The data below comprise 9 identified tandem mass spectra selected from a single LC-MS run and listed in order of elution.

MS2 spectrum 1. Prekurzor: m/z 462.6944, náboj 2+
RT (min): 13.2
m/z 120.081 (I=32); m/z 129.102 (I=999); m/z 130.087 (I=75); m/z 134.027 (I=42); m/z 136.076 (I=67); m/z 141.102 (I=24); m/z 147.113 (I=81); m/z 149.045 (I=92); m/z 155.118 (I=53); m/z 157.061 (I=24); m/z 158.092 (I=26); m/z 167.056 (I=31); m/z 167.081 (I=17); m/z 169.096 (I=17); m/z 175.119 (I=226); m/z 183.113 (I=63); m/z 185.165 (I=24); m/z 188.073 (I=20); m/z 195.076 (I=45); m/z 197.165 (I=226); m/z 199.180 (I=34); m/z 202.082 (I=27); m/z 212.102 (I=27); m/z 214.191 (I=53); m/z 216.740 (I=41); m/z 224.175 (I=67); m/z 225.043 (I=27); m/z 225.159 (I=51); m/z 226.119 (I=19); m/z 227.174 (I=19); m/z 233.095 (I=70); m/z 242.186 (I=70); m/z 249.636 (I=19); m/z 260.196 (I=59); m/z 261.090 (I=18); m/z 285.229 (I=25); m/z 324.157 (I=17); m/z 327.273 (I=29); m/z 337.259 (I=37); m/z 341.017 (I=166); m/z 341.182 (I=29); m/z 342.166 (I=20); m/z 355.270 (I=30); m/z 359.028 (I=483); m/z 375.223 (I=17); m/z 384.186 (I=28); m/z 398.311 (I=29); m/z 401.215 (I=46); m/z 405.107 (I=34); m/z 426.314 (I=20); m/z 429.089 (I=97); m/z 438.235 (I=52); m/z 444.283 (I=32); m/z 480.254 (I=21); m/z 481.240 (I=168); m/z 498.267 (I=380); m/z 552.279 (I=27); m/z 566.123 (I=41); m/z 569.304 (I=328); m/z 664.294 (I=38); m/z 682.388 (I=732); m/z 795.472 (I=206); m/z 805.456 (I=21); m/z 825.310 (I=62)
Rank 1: VC[+58.0055]C[+58.0055]QDIK
ID confidence: 90%
From protein: pre-rRNA 2'-O-ribose RNA methyltransferase FTSJ3 (Ftsj3, Q9DBE9)
Ions assigned:
y1-H2O: 129.102
y1-NH3: 130.087
y1: 147.113
a2: 233.095
y2-H2O: 242.186
y2: 260.196
b2: 261.090
y3: 375.223
y5: 664.294
y6: 825.310

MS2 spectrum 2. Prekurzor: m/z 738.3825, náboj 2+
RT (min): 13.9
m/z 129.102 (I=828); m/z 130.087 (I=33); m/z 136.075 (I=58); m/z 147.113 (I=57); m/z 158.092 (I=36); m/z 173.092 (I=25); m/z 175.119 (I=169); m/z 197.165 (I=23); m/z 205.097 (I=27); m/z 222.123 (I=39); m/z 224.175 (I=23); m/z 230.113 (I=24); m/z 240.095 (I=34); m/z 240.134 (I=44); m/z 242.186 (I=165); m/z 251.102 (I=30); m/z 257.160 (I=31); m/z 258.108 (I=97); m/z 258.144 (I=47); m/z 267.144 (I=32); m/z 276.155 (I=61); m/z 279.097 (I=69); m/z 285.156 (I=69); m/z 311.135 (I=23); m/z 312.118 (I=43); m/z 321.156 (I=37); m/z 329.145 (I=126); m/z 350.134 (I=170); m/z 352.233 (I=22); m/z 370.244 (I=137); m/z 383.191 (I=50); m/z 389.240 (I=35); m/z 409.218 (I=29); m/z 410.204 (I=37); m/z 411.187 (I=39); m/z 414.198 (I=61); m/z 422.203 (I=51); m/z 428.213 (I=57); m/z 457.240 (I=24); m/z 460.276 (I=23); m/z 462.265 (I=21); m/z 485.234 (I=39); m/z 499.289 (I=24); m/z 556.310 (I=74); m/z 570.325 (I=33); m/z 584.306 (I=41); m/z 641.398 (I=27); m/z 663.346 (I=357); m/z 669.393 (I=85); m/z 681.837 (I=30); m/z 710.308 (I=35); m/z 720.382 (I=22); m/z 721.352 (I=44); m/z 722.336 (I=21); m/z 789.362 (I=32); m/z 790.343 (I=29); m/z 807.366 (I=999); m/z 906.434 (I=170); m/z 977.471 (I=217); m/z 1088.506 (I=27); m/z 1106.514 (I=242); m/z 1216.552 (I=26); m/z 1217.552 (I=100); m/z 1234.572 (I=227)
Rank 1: IKQEAVPSC[+58.0055]TVSR
ID confidence: 90%
From protein: Krueppel-like factor 4 (Klf4, Q60793)
Ions assigned:
y1-NH3: 158.092
y1: 175.119
b2-H2O: 224.175
int QE-CO: 230.113
int QE-H2O: 240.095
b2: 242.186
int KQ: 257.160
int QE: 258.108
int QEA-H2O: 311.135
int QEA: 329.145
b3-H2O: 352.233
b3: 370.244
int QEAV: 428.213
int KQEA: 457.240
y4: 462.265
b4: 499.289
b5: 570.325
a6: 641.398
b6: 669.393
y12(2+): 681.837
y6: 710.308
y7-H2O: 789.362
y7-NH3: 790.343
y7: 807.366
y8: 906.434
y9: 977.471
y10-H2O: 1088.506
y10: 1106.514
y11-H2O: 1216.552
y11-NH3: 1217.552
y11: 1234.572

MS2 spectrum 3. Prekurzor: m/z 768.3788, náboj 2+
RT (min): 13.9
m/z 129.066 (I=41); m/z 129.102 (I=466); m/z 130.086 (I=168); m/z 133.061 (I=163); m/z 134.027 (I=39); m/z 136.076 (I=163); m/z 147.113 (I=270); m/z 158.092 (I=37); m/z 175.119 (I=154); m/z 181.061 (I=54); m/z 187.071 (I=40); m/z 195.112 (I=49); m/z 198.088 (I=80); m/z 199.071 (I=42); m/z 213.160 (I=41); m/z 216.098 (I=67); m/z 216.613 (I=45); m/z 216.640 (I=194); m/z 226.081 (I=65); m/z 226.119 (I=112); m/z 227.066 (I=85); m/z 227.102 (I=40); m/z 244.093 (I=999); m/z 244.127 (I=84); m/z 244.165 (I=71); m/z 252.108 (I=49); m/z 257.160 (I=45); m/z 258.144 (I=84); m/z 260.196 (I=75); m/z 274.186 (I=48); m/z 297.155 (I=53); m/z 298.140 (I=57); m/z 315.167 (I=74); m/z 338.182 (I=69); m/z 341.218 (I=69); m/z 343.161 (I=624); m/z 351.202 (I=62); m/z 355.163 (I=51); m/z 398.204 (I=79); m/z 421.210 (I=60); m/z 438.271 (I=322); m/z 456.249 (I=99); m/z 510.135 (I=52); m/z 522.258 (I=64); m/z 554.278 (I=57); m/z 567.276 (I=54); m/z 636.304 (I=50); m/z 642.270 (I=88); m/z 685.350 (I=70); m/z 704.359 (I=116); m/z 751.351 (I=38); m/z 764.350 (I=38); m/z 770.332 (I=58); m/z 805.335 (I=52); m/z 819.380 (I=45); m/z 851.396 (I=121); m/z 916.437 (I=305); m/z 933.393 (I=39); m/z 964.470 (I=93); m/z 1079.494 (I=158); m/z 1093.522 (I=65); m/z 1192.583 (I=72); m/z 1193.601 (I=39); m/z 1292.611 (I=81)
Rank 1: KDAQELSQNTC[+58.0055]IK
ID confidence: 90%
From protein: Nucleolar RNA helicase 2 (Ddx21, Q9JIK5)
Ions assigned:
y1-H2O: 129.102
y1-NH3: 130.086
y1: 147.113
b2-H2O: 226.119
b2-NH3: 227.102
b2: 244.127
y2: 260.196
b3-H2O: 297.155
b3-NH3: 298.140
b3: 315.167
y3: 421.210
y4: 522.258
y5: 636.304
b6: 685.350
y6: 764.350
y7: 851.396
y8: 964.470
y9: 1093.522
y11: 1292.611

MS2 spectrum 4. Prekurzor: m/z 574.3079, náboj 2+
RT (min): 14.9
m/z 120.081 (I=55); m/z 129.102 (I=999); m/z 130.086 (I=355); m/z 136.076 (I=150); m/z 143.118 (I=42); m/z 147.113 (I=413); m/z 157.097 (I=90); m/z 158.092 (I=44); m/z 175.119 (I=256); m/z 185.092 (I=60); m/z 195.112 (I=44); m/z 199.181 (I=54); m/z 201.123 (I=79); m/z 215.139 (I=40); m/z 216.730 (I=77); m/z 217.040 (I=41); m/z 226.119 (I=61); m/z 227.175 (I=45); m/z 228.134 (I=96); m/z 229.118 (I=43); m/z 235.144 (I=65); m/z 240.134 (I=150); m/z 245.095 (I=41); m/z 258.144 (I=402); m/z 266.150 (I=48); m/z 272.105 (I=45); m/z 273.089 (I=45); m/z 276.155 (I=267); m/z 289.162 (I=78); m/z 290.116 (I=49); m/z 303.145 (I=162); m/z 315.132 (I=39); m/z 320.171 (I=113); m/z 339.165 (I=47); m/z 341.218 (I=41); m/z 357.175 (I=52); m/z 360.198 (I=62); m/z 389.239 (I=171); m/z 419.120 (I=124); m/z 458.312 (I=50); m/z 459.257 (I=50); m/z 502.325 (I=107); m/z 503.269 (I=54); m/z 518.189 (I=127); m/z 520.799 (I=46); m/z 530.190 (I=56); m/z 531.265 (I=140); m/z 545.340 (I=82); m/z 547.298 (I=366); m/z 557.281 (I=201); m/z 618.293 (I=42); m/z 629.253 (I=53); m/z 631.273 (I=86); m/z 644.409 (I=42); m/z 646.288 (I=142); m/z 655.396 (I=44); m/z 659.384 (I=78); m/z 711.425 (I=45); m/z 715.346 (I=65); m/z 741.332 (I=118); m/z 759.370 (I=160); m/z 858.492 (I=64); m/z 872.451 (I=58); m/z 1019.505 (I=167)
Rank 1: KC[+58.0055]EQVLIEK
ID confidence: 90%
From protein: Cullin-1 (Cul1, Q9WTX6)
Ions assigned:
y1-H2O: 129.102
y1-NH3: 130.086
y1: 147.113
y2-H2O: 258.144
b2-H2O: 272.105
b2-NH3: 273.089
y2: 276.155
b2: 290.116
b5-NH3(2+): 315.132
int EQV-H2O: 339.165
int QVL: 341.218
int EQV: 357.175
y3: 389.239
int C[+58.0055]EQ: 419.120
y4: 502.325
int C[+58.0055]EQV: 518.189
b4-NH3: 530.190
a5: 618.293
b5-NH3: 629.253
b5: 646.288
b6: 759.370
y7: 858.492
b7: 872.451
y8: 1019.505

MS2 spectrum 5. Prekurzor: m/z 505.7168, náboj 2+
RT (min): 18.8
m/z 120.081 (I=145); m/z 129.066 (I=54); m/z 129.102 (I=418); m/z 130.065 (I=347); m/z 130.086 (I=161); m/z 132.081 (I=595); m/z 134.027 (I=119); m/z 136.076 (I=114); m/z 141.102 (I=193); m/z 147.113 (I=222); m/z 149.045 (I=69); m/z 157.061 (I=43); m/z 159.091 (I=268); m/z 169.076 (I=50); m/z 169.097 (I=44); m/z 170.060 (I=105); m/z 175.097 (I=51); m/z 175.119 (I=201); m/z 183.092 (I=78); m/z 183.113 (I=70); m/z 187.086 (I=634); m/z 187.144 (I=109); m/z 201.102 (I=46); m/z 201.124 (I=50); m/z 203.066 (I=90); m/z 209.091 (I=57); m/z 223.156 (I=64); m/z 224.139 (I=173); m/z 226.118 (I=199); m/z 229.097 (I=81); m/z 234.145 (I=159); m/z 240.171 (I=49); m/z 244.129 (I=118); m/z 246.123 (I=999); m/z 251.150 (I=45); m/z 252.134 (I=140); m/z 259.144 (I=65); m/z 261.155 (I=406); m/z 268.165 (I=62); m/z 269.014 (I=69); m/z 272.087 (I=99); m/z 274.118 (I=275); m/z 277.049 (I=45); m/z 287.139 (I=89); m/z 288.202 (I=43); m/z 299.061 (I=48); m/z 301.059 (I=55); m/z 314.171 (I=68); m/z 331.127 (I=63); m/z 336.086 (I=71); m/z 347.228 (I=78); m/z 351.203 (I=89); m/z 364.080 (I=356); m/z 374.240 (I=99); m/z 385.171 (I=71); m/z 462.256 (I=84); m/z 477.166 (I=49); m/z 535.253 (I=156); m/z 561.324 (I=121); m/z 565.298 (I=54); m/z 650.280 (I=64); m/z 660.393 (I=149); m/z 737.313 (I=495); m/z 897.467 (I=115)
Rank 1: SWSDC[+58.0055]LNK
ID confidence: 90%
Ions assigned:
y1-H2O: 129.102
y1-NH3: 130.086
y1: 147.113
immonium W: 159.091
y2-NH3: 244.129
a2: 246.123
y2: 261.155
b2: 274.118
int SDC[+58.0055]: 364.080
y3: 374.240
int SDC[+58.0055]L: 477.166
y4: 535.253
y5: 650.280
y6: 737.313

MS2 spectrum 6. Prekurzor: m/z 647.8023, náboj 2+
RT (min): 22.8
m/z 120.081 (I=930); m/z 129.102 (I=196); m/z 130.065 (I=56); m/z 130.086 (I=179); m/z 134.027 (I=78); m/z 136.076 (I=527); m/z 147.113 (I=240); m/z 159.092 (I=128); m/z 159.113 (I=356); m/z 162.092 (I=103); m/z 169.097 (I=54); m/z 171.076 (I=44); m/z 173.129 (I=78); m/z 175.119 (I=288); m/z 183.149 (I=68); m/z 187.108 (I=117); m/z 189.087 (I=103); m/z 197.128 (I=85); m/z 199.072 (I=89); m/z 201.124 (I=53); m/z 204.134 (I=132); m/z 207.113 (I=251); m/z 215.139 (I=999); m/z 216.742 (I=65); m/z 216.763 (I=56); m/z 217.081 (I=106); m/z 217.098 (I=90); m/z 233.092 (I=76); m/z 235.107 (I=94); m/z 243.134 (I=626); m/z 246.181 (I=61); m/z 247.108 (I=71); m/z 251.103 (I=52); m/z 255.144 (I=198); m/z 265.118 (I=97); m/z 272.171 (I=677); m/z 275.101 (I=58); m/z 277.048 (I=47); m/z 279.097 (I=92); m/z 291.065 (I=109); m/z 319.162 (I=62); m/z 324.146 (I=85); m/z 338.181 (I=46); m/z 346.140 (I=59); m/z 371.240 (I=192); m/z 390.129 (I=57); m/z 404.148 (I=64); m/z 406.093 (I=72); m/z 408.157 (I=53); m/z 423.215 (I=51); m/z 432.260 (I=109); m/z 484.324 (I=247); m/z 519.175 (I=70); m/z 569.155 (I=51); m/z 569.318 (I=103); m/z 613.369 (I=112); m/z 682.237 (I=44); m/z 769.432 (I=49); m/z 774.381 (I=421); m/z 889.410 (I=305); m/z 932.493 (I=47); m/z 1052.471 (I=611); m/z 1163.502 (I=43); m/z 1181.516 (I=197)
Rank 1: IEYDC[+58.0055]ELVPR
ID confidence: 90%
From protein: Protein RCC2 (Rcc2, Q8BK67)
Ions assigned:
immonium Y: 136.076
y1: 175.119
int VP: 197.128
a2: 215.139
b2: 243.134
int YD-CO: 251.103
y2-NH3: 255.144
y2: 272.171
int DC[+58.0055]: 277.048
int YD: 279.097
int C[+58.0055]E: 291.065
y3: 371.240
int C[+58.0055]EL: 404.148
int DC[+58.0055]E: 406.093
y4: 484.324
int DC[+58.0055]EL: 519.175
int EYDC[+58.0055]: 569.155
y5: 613.369
b5: 682.237
y6: 774.381
y7: 889.410
y8: 1052.471
y9-H2O: 1163.502
y9: 1181.516

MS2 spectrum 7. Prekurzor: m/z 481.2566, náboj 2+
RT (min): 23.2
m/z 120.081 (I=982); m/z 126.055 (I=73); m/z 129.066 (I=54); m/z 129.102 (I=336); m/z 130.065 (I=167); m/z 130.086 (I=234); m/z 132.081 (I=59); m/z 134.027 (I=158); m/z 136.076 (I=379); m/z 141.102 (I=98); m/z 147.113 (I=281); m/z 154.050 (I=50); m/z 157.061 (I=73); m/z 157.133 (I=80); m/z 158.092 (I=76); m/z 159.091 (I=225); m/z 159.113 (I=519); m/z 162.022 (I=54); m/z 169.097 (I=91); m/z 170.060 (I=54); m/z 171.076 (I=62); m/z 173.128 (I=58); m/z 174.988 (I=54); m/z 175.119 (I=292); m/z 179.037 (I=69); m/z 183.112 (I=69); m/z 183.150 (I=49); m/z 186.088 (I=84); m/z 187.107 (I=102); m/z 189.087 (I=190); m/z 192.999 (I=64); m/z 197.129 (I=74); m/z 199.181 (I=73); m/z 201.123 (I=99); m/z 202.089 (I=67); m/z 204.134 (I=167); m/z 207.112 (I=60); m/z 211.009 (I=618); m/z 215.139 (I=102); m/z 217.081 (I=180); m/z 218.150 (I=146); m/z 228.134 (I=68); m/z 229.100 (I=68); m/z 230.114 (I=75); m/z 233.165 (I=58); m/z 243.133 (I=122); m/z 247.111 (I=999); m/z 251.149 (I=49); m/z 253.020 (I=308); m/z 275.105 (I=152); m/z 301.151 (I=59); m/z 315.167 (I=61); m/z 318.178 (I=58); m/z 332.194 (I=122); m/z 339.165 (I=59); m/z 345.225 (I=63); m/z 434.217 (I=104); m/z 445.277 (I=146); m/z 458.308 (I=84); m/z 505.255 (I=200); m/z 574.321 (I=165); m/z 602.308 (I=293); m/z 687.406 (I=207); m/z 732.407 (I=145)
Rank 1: C[+58.0055]LLELNAK
ID confidence: 90%
From protein: Ubiquitin carboxyl-terminal hydrolase 28 (Usp28, Q5I043)
Ions assigned:
y1-H2O: 129.102
y1-NH3: 130.086
a1: 134.027
y1: 147.113
y2-NH3: 201.123
y2: 218.150
a2: 247.111
b2: 275.105
y3-NH3: 315.167
y3: 332.194
y4: 445.277
y5: 574.321
y6: 687.406

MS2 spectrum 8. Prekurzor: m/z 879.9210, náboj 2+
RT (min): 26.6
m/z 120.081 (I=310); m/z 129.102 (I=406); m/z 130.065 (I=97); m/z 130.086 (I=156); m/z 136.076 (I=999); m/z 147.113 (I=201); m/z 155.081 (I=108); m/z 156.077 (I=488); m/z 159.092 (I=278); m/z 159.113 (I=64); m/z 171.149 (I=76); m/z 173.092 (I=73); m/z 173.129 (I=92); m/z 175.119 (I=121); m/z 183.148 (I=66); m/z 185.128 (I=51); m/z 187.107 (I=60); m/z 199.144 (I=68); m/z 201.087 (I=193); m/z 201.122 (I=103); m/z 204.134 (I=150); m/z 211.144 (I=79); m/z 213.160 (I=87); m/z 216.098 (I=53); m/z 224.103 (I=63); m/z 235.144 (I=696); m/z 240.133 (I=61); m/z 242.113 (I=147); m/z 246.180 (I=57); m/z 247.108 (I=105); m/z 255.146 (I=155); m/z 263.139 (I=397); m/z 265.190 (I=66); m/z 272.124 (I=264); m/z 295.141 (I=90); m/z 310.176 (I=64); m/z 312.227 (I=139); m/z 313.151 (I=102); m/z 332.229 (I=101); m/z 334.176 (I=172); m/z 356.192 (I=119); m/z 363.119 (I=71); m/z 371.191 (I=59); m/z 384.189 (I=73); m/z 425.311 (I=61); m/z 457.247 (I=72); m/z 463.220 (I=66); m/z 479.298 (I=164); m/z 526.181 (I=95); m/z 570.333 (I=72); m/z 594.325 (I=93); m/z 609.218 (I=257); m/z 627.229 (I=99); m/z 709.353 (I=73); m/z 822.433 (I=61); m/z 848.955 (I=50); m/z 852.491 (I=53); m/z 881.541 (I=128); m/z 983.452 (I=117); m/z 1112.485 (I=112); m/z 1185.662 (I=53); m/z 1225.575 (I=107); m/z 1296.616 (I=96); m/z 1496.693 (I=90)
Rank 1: YVAEALEC[+58.0055]LDDFKGK
ID confidence: 90%
From protein: WD and tetratricopeptide repeats protein 1 (Wdtc1, Q80ZK9)
Ions assigned:
immonium F: 120.081
y1-H2O: 129.102
y1-NH3: 130.086
immonium Y: 136.076
y1: 147.113
int AE-CO: 173.092
int AL: 185.128
y2-NH3: 187.107
int AE: 201.087
y2: 204.134
a2: 235.144
b2: 263.139
int AEA: 272.124
y3: 332.229
b3: 334.176
int VAEA: 371.191
b4: 463.220
y4: 479.298
y5: 594.325
y6: 709.353
y7: 822.433
y8: 983.452
y9: 1112.485
y10: 1225.575
y11: 1296.616
y13: 1496.693

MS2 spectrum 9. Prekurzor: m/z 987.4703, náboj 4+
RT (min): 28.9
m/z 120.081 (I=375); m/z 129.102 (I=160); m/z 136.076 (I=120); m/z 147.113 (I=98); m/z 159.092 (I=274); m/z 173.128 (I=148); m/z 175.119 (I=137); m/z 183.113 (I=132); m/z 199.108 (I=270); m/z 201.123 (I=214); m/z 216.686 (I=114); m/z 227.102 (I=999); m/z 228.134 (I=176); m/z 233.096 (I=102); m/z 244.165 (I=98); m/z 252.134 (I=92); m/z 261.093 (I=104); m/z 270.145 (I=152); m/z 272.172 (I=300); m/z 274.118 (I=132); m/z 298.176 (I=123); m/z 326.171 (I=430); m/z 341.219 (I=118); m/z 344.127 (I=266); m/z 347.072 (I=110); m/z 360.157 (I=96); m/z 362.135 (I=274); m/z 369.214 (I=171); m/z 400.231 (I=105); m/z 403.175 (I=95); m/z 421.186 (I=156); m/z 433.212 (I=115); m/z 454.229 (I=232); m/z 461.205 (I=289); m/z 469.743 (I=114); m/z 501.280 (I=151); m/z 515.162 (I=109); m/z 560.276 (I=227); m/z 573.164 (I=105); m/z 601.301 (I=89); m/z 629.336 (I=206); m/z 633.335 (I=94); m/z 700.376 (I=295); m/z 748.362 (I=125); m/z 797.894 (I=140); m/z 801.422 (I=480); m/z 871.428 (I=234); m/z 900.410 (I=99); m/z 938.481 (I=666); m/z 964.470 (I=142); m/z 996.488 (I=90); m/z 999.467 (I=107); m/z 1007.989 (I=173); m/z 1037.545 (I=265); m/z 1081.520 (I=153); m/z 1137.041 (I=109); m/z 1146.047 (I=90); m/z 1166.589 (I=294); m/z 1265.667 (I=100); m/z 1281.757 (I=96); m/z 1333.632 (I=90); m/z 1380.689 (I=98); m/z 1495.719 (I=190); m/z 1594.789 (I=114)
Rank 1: VTC[+58.0055]VVVDISKDDPEVQFSWFVDDVEVHTAQTQPR
ID confidence: 90%
Ions assigned:
immonium F: 120.081
immonium W: 159.092
a2: 173.128
y1: 175.119
b2-H2O: 183.113
int PE-CO: 199.108
b2: 201.123
int PE: 227.102
int VQ: 228.134
int C[+58.0055]V-CO: 233.096
int C[+58.0055]V: 261.093
y2: 272.172
int SW: 274.118
int PEV: 326.171
b3-H2O: 344.127
int C[+58.0055]VV: 360.157
b3: 362.135
y3: 400.231
int FSW-H2O: 403.175
int FSW: 421.186
a4: 433.212
int PEVQ: 454.229
b4: 461.205
y8(2+): 469.743
y4: 501.280
b5: 560.276
int PEVQF: 601.301
y5: 629.336
y11(2+): 633.335
y6: 700.376
y13(2+): 748.362
y14(2+): 797.894
y7: 801.422
y15(2+): 871.428
y8: 938.481
y16(2+): 964.470
y17-NH3(2+): 999.467
y17(2+): 1007.989
y9: 1037.545
y18(2+): 1081.520
y19-NH3(2+): 1137.041
y10: 1166.589
y11: 1265.667
y12: 1380.689
y13: 1495.719
y14: 1594.789

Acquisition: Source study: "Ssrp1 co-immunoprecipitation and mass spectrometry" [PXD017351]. Sampled organism(s): Mus musculus. The study asks how the histone H2A/H2B chaperone FACT silences endogenous retroviruses in mouse embryonic stem cells. To find Ssrp1 interaction partners, HA-tagged Ssrp1 was immunoprecipitated from mouse embryonic stem cells and compared with cells expressing the HA tag alone. The sample: strain: E14 embryonic stem cells; material: cells; treatment: bait: 3HA-Ssrp1; extract: anti-HA immunoprecipitation. Digest: trypsin. Spectra were recorded on Q Exactive using HCD fragmentation.